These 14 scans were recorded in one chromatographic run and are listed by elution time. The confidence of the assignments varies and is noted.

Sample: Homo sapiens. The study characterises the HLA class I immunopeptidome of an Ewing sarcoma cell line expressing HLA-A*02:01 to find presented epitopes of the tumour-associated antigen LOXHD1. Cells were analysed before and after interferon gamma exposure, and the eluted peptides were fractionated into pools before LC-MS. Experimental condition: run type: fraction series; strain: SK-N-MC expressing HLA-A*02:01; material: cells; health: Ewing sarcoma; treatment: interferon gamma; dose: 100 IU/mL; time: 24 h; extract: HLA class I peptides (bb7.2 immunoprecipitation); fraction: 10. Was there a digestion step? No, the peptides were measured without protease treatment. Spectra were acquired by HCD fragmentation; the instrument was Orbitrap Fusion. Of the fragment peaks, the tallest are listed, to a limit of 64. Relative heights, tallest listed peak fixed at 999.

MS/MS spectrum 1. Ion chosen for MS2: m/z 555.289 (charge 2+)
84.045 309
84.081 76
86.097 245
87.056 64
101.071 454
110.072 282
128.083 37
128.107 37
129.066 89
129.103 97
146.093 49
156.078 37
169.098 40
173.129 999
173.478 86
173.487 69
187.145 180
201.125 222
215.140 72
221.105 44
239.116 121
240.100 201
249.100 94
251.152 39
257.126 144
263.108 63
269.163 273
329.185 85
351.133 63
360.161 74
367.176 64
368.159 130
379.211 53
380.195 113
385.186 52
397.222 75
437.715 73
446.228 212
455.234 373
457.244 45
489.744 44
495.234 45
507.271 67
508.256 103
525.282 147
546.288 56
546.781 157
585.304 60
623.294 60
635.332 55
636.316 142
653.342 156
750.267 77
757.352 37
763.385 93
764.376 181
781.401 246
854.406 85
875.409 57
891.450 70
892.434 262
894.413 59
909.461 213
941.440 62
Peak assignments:
ion	m/z
y2	269.163
y3	397.222
y4	525.282
y5	653.342
y6	781.401
y7	909.461
y7^2	455.234
b2	201.125
b3	329.185
b4	457.244
b5	585.304
b8^2	489.744
y2-18	251.152
y3-18	379.211
y3-17	380.195
y4-18	507.271
y4-17	508.256
y5-17	636.316
y6-17	764.376
y7-17	892.434
a2	173.129
prec-18^2	546.288
prec-17^2	546.781
internal QQ	257.126
internal QQQ	385.186
Q-17 immonium	84.045
L/I immonium	86.097
Q immonium	101.071
H immonium	110.072
Potential peptides: {"SLQQQQQHL": "very strong"}
Share of listed intensity explained: 67%
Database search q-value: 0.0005

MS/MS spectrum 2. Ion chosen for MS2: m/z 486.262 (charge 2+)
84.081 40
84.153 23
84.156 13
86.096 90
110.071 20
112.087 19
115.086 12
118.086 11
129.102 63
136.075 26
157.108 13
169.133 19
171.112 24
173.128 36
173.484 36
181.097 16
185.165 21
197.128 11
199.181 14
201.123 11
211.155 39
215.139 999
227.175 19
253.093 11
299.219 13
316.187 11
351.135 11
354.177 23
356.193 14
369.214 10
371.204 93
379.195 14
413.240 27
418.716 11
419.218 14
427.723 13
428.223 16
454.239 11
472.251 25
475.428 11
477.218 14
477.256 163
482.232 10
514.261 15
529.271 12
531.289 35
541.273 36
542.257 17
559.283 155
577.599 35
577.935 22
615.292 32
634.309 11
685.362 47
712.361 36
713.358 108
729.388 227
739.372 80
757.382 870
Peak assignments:
ion	m/z
y1	118.086
y2	215.139
y3	316.187
y4	413.240
b3	371.204
b4	472.251
b5	559.283
b7	757.382
b7^2	379.195
b8^2	427.723
y2-18	197.128
b3-17	354.177
b4-18	454.239
b5-18	541.273
b5-17	542.257
b7-18	739.372
b8-18^2	418.716
a5	531.289
a7	729.388
prec-18^2	477.256
R-17 immonium	112.087
Potential peptides: {"RVDTSPTPV": "very strong"}
Share of listed intensity explained: 74%
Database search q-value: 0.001

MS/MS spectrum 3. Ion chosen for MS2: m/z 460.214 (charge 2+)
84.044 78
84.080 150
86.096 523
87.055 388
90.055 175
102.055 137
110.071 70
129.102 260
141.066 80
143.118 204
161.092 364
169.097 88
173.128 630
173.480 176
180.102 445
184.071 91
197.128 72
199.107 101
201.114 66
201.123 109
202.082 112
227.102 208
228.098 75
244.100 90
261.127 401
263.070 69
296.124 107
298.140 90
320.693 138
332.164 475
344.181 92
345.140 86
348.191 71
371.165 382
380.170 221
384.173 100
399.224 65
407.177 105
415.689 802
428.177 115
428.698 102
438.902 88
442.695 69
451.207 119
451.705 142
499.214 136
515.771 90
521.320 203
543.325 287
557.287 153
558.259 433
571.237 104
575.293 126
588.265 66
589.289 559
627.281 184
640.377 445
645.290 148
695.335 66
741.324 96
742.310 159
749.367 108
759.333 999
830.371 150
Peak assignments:
ion	m/z
y1	90.055
y2	161.092
y6	588.265
b2	261.127
b3	332.164
b5	558.259
b6	645.290
b7	759.333
b8	830.371
y4-17	345.140
y6-17	571.237
b2-64	197.128
b6-18	627.281
b7-64	695.335
b7-18	741.324
b7-17	742.310
prec-18^2	451.207
prec-17^2	451.705
internal APE	298.140
internal PESN	428.177
internal PESNA	499.214
E-18 immonium	84.044
L/I immonium	86.096
N immonium	87.055
E immonium	102.055
Potential peptides: {"LM(+15.99)APESNAA": "very strong"}
Share of listed intensity explained: 44%
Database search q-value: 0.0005

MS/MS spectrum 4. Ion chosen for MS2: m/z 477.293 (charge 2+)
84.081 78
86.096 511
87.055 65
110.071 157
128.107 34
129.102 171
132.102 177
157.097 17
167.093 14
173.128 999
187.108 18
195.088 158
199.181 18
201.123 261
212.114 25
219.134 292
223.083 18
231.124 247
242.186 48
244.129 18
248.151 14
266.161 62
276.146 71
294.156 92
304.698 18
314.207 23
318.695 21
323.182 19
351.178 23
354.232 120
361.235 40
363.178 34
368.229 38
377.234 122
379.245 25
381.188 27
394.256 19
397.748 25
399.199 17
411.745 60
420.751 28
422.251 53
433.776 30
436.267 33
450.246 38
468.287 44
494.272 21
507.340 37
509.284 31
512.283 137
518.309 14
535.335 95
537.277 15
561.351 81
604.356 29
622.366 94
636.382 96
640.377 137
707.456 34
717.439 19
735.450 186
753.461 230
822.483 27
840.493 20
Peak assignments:
ion	m/z
y1	132.102
y2	219.134
y5	512.283
y6	640.377
y7	753.461
y7^2	377.234
y8^2	433.776
b2	201.123
b3	314.207
b6	636.382
b6^2	318.695
b7	735.450
b7^2	368.229
b8	822.483
b8^2	411.745
y5-18	494.272
y6-18	622.366
b5-18	561.351
b7-18	717.439
a2	173.128
a7	707.456
prec-18^2	468.287
internal GV-28	129.102
internal GV	157.097
internal HG-28	167.093
internal VS	187.108
internal HG	195.088
internal LK	242.186
internal GVS	244.129
internal KH	266.161
internal HGV	294.156
internal KHG	323.182
internal LKH	379.245
internal HGVS	381.188
internal KHGV	422.251
internal LKHG	436.267
K-17 immonium	84.081
L/I immonium	86.096
H immonium	110.071
Potential peptides: {"SLLKHGVSL": "very strong"}
Share of listed intensity explained: 81%
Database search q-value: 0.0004

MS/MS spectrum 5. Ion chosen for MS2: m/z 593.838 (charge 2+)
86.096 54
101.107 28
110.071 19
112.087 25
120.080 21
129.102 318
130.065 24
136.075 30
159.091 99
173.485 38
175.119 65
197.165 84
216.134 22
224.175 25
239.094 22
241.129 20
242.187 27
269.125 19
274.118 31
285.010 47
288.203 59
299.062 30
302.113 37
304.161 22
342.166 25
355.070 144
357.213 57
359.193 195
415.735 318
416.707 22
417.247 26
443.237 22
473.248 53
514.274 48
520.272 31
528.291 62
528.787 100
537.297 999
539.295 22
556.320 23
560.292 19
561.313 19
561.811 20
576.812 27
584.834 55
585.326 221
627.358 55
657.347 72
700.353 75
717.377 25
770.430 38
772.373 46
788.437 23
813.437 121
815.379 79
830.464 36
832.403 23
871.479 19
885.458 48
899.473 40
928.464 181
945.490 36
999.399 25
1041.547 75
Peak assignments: none made
Potential peptides: not identified

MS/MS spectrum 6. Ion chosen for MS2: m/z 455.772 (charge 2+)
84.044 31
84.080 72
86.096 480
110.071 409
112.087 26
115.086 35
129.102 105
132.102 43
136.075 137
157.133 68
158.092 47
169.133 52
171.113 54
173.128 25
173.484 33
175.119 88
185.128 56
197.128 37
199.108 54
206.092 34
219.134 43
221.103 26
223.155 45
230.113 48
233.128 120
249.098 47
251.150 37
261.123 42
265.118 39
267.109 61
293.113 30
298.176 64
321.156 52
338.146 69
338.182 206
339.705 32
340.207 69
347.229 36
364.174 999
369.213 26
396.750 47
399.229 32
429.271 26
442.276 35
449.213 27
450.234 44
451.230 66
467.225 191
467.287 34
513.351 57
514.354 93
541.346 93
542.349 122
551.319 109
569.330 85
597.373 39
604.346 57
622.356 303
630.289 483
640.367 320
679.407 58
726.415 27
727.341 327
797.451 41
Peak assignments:
ion	m/z
y1	132.102
y2	219.134
y3	347.229
y5	597.373
y6	726.415
y7	797.451
y7^2	399.229
b2	185.128
b4	451.230
a2	157.133
internal AEH	338.146
E-18 immonium	84.044
K-17 immonium	84.080
L/I immonium	86.096
H immonium	110.071
Potential peptides: {"LAEHIKSL": "very strong"}
Share of listed intensity explained: 23%
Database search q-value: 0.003

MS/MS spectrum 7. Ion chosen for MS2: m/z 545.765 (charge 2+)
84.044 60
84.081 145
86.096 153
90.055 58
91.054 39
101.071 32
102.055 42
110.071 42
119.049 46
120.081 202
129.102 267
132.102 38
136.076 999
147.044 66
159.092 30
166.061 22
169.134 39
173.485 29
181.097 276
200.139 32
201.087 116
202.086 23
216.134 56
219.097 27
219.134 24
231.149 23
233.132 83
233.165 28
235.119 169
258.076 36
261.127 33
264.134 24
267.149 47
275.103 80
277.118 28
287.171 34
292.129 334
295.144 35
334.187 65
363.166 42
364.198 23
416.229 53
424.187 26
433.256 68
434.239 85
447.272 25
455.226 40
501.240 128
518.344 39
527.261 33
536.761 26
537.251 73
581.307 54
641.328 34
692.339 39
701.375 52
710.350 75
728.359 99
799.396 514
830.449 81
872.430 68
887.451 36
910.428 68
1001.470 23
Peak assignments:
ion	m/z
y1	90.055
y2	219.097
y5	641.328
y6	728.359
y7	799.396
b2	292.129
b3	363.166
b7	872.430
b8	1001.470
b8^2	501.240
y2-18	201.087
y6-18	710.350
y8-17	910.428
y8-18^2	455.226
b2-17	275.103
a2	264.134
prec-18^2	536.761
prec-17^2	537.251
internal SK	216.134
internal FF-28	267.149
internal FE	277.118
internal ASK	287.171
internal FF	295.144
internal FFE	424.187
internal ASKF	434.239
E-18 immonium	84.044
K-17 immonium	84.081
Q immonium	101.071
E immonium	102.055
F immonium	120.081
Y immonium	136.076
Potential peptides: {"YQASKFFEA": "very strong"}
Share of listed intensity explained: 64%
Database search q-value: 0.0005

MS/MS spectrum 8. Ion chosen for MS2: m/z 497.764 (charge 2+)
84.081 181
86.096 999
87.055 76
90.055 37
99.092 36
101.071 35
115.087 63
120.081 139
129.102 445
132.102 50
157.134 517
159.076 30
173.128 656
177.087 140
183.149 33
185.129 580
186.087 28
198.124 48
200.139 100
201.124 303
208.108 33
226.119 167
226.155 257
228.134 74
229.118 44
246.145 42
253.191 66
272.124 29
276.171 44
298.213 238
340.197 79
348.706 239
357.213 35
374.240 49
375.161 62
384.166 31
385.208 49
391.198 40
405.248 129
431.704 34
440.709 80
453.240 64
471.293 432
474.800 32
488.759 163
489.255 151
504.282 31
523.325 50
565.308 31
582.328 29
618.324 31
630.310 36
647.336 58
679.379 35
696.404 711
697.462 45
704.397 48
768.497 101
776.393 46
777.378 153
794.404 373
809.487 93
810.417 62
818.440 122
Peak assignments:
ion	m/z
y1	90.055
y2	177.087
y6	647.336
y7	794.404
b2	201.124
b6	704.397
b7	818.440
b8^2	453.240
y2-18	159.076
y6-17	630.310
y7-18	776.393
y7-17	777.378
a2	173.128
prec-18^2	488.759
prec-17^2	489.255
internal KDL	357.213
internal FKD	391.198
internal LFKD	504.282
K-17 immonium	84.081
L/I immonium	86.096
N immonium	87.055
F immonium	120.081
Potential peptides: {"SLFKDLNSA": "very strong"}
Share of listed intensity explained: 42%
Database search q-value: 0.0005
Probably mixed in: ALLPQPKNL [z=2] - y1 132.102, b2 185.129, y2 246.145, b3 298.213, y3 374.240, y4 471.293, b5 523.325, y6 696.404, y7 809.487

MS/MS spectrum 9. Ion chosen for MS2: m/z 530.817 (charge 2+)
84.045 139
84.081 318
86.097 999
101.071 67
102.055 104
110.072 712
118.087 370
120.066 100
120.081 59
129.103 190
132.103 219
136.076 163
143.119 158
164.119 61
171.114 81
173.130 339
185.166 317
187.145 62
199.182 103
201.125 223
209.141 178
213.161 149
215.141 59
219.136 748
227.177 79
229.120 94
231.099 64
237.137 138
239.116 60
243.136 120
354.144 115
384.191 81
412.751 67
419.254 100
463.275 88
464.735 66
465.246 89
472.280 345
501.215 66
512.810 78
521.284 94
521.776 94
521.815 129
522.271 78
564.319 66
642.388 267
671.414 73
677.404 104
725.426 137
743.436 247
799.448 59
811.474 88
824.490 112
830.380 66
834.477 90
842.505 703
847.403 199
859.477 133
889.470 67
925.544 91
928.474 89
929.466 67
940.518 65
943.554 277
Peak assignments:
ion	m/z
y1	118.087
y2	219.136
y4	419.254
b4	472.280
b6	642.388
b7	743.436
b8	842.505
b9	943.554
y2-18	201.125
b7-18	725.426
b8-18	824.490
b8-18^2	412.751
b9-18	925.544
b9-18^2	463.275
prec-18^2	521.815
internal GI-28	143.119
internal GI	171.114
internal TI-28	187.145
internal TI	215.141
internal IE	243.136
E-18 immonium	84.045
K-17 immonium	84.081
L/I immonium	86.097
E immonium	102.055
Potential peptides: {"KTIEGITVTV": "very strong"}
Share of listed intensity explained: 54%
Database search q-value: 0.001
Probably mixed in: HVLDVIHEV [z=2] - b2 237.137, y3 384.191, b4 465.246, b5 564.319, b6 677.404

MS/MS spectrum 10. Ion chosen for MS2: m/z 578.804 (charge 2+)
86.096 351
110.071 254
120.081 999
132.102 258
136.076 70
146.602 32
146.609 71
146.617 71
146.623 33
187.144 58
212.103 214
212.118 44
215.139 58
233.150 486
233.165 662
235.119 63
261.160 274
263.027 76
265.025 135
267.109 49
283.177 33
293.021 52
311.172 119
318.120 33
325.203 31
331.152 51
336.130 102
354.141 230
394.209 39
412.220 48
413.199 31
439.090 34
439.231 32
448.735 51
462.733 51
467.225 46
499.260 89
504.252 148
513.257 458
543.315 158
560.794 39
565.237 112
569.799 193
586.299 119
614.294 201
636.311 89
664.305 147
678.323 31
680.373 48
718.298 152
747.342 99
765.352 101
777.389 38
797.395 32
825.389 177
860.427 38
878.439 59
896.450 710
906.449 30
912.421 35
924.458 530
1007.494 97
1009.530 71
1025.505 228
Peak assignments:
ion	m/z
y1	132.102
y2	233.150
y5	543.315
y6	680.373
y8	896.450
y9	1009.530
b2	261.160
b5	614.294
b7	825.389
b7^2	413.199
b8	924.458
b8^2	462.733
b9	1025.505
b9^2	513.257
y2-18	215.139
y8-18	878.439
b8-18	906.449
b9-18	1007.494
b9-18^2	504.252
a2	233.165
a5	586.299
a7	797.395
prec-18^2	569.799
internal PN	212.103
internal HP	235.119
internal EH	267.109
internal PNV	311.172
internal SEH-18	336.130
internal SEH	354.141
internal PNVT	412.220
internal LSEH	467.225
L/I immonium	86.096
H immonium	110.071
F immonium	120.081
Potential peptides: {"FLSEHPNVTL": "very strong"}
Share of listed intensity explained: 80%
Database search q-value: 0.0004

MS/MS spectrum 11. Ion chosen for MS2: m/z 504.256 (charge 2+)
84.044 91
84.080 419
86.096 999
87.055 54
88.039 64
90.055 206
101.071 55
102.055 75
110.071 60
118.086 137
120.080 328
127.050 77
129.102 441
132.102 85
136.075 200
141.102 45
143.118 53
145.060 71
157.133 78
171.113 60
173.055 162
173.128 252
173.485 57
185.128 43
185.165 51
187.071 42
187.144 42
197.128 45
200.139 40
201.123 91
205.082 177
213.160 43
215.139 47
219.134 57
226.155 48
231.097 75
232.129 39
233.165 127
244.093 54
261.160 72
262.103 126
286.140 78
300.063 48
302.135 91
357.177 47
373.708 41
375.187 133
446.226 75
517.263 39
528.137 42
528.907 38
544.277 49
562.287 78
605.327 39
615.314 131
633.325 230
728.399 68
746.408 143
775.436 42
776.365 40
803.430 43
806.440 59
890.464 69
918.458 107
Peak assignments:
ion	m/z
y1	90.055
y2	205.082
y3	262.103
y4	375.187
y5	446.226
y6	517.263
b2	261.160
b5	562.287
b6	633.325
b7	746.408
b8	803.430
b9	918.458
y2-18	187.071
y3-18	244.093
y4-18	357.177
b5-18	544.277
b6-18	615.314
b7-18	728.399
a2	233.165
a6	605.327
a8	775.436
a9	890.464
internal LG-28	143.118
internal GD-28	145.060
internal AL-28	157.133
internal LG	171.113
internal GD	173.055
internal AL	185.128
internal LT-28	187.144
internal LT-18	197.128
internal LT	215.139
internal TE	231.097
internal LGD	286.140
internal TEA	302.135
E-18 immonium	84.044
L/I immonium	86.096
D immonium	88.039
E immonium	102.055
F immonium	120.080
Potential peptides: {"FLTEAALGDA": "very strong"}
Share of listed intensity explained: 64%
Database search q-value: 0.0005

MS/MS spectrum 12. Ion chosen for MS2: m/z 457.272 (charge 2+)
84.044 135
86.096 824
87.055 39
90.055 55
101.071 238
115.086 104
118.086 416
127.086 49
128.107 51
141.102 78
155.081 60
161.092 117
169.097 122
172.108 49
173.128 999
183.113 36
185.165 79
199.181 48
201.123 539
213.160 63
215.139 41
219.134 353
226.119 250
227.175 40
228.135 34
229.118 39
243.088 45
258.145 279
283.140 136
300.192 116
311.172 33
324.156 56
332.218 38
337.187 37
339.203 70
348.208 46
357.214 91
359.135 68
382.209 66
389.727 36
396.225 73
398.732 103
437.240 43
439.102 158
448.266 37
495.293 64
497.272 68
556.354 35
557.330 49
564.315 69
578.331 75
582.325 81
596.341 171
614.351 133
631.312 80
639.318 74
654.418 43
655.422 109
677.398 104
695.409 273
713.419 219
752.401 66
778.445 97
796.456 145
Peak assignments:
ion	m/z
y1	118.086
y2	219.134
y3	332.218
y5	557.330
y6	614.351
y7	713.419
b2	201.123
b3	300.192
b4	357.214
b6	582.325
b7	695.409
b8	796.456
y6-18	596.341
b2-18	183.113
b4-18	339.203
b6-18	564.315
b7-18	677.398
b8-18	778.445
a2	173.128
prec-18^2	448.266
internal GP-28	127.086
internal GP	155.081
internal IV-28	185.165
internal IV	213.160
internal LT	215.139
internal PQ	226.119
internal GPQ	283.140
internal VGPQ	382.209
internal GPQL	396.225
Q-17 immonium	84.044
L/I immonium	86.096
Q immonium	101.071
Potential peptides: {"SIVGPQLTV": "very strong"}
Share of listed intensity explained: 73%
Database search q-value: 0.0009

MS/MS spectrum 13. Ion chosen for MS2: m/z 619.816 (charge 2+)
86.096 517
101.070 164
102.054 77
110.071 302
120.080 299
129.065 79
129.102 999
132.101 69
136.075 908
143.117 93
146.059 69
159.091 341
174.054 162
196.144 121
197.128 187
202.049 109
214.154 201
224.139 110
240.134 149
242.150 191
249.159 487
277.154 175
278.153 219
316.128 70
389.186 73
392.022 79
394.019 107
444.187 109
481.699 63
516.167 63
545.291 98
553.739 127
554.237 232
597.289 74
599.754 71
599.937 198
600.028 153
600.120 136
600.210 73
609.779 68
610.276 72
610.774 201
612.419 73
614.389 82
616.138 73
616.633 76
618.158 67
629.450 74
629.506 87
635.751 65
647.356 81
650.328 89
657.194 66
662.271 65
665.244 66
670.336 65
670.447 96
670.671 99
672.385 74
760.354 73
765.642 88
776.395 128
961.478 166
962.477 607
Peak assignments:
ion	m/z
y2	278.153
y5	647.356
y6	776.395
y7	962.477
b2	277.154
b7	961.478
b8^2	545.291
y3-17	389.186
a2	249.159
internal WEQ	444.187
L/I immonium	86.096
Q immonium	101.070
E immonium	102.054
Y immonium	136.075
W immonium	159.091
Potential peptides: {"YLWEQLQKM": "very strong"}
Share of listed intensity explained: 40%
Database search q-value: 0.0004

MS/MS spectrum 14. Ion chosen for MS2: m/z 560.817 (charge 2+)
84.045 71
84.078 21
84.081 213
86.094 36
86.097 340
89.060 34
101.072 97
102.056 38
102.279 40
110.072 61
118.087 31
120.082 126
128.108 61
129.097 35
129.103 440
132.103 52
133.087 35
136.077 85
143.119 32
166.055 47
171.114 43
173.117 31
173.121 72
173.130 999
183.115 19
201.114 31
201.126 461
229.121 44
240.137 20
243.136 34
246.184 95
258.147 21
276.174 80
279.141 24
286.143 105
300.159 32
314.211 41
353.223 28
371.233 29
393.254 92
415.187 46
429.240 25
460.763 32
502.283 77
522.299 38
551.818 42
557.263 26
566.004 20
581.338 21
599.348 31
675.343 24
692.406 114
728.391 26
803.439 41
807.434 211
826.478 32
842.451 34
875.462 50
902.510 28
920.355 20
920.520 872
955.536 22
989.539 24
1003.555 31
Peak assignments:
ion	m/z
y1	118.087
y2	246.184
y3	393.254
y4	522.299
y6	692.406
y7	807.434
y8	920.520
y8^2	460.763
b2	201.126
b3	314.211
b4	429.240
b6	599.348
b7	728.391
b8	875.462
b9	1003.555
b9^2	502.283
y8-18	902.510
b2-18	183.115
b6-18	581.338
a2	173.130
prec-18^2	551.818
internal GL-28	143.119
internal GL	171.114
internal LD	229.121
internal LE	243.136
internal FK	276.174
internal LDG	286.143
internal GLE	300.159
internal DGLE	415.187
E-18 immonium	84.045
K-17 immonium	84.081
L/I immonium	86.097
E immonium	102.056
F immonium	120.082
Potential peptides: {"TVLDGLEFKV": "very strong"}
Share of listed intensity explained: 75%
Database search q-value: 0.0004